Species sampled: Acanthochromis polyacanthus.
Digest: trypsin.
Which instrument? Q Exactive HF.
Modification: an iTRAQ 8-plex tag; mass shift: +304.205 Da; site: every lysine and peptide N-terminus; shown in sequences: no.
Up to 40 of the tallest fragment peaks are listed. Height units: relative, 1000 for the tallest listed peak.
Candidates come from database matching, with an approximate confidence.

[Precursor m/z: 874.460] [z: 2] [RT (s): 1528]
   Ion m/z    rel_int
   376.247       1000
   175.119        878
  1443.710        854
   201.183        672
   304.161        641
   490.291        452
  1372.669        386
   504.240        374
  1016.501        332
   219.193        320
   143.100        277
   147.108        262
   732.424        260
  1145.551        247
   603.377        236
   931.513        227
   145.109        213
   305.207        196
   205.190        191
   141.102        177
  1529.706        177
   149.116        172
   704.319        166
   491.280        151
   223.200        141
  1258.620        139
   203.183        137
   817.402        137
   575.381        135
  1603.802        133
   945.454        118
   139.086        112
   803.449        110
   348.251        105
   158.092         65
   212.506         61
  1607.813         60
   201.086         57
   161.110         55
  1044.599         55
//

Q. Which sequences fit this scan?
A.
* ANLEAQIAEAEER: 0.99

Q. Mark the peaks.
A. y1-17 158.092, y1 175.119, int EA 201.086, y2 304.161, a1 348.251, b1 376.247, b2 490.291, y4 504.240, a3 575.381, b3 603.377, y6 704.319, b4 732.424, b5 803.449, y7 817.402, b6 931.513, y8 945.454, y9 1016.501, b7 1044.599, y10 1145.551, y11 1258.620, y12 1372.669

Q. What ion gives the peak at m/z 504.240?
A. It is y4 at m/z 504.240: the last 4 residues (AEER), charge 1+.